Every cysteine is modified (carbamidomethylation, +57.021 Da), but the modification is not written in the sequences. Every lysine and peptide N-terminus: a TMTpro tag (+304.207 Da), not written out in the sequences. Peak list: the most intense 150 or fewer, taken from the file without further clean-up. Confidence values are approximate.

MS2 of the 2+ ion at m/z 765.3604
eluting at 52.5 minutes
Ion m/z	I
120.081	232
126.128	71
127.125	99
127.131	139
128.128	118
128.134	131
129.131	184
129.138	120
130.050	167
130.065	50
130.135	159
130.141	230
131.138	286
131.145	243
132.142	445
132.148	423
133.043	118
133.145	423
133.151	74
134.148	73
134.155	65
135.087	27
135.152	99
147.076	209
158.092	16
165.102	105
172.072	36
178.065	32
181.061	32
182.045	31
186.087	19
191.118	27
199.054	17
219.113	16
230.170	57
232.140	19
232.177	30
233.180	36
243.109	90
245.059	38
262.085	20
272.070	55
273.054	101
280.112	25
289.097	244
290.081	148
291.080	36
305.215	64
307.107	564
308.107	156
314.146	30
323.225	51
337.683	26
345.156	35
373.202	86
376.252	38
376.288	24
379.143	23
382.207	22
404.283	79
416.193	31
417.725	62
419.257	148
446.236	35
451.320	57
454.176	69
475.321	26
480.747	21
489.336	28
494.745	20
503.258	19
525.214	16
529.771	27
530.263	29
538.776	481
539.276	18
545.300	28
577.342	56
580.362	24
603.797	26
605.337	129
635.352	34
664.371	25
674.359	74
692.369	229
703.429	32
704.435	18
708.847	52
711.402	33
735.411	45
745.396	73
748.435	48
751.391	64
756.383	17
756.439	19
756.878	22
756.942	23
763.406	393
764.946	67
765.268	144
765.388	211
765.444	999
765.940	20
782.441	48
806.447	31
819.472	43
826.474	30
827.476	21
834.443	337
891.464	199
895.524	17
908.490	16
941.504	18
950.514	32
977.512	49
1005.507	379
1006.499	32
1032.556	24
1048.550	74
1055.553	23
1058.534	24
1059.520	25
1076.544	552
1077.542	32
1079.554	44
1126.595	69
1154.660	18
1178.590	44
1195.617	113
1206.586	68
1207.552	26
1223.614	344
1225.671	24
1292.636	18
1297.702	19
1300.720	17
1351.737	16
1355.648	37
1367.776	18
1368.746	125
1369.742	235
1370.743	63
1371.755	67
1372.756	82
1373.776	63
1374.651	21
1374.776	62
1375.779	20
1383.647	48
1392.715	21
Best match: NWSAAGNAFCQ, probability 0.99
Mods: only the fixed ones
Theoretical neutral mass: 1528.7054 Da
Intensity explained: 63%
Backbone bonds with an ion: 10 of 10
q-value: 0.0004
Precursor neutral mass: 1528.706 Da
Cleavage: one end was not made by the enzyme
Matched peaks: 147.08 is y1; 307.11 is y2; 454.18 is y3; 525.21 is y4; 419.26 is b1; 605.34 is b2; 692.37 is b3; 763.41 is b4; 834.44 is b5; 891.46 is b6; 1005.51 is b7; 1076.54 is b8; 1223.61 is b9; 1383.65 is b10; 289.10 is y2-H2O; 290.08 is y2-NH3; 674.36 is b3-H2O; 745.40 is b4-H2O; 1058.53 is b8-H2O; 1059.52 is b8-NH3; 1206.59 is b9-NH3; 577.34 is a2; 664.37 is a3; 735.41 is a4; 806.45 is a5; 977.51 is a7; 1048.55 is a8; 1195.62 is a9; 1355.65 is a10; 158.09 is int. NA-CO; 172.07 is int. GN; 186.09 is int. NA; 191.12 is int. AF-CO; 219.11 is int. AF; 243.11 is int. AGN; 280.11 is int. FC-CO; 308.11 is int. FC; 314.15 is int. AAGN; 345.16 is int. WSA; 379.14 is int. AFC; 416.19 is int. WSAA; 120.08 is F immonium; 133.04 is C(cam) immonium; 305.22 is tag ion; 126.13 is reporter; 127.13 is reporter; 127.13 is reporter; 128.13 is reporter; 128.13 is reporter; 129.13 is reporter; 129.14 is reporter; 130.14 is reporter; 130.14 is reporter; 131.14 is reporter; 131.15 is reporter; 132.14 is reporter; 132.15 is reporter; 133.15 is reporter; 133.15 is reporter; 134.15 is reporter; 134.16 is reporter; 135.15 is reporter; 1077.54 is b8 13C

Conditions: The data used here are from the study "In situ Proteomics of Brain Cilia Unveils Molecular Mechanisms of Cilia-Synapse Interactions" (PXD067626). Material from Mus musculus was analysed. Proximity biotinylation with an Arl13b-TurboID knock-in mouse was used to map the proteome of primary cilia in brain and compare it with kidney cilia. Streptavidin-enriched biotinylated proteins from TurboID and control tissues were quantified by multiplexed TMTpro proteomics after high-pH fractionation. Conditions of this sample: extract: streptavidin-enriched biotinylated proteins; fraction: fraction 8. Digestion enzyme: trypsin. The technique used to fragment the peptides was HCD.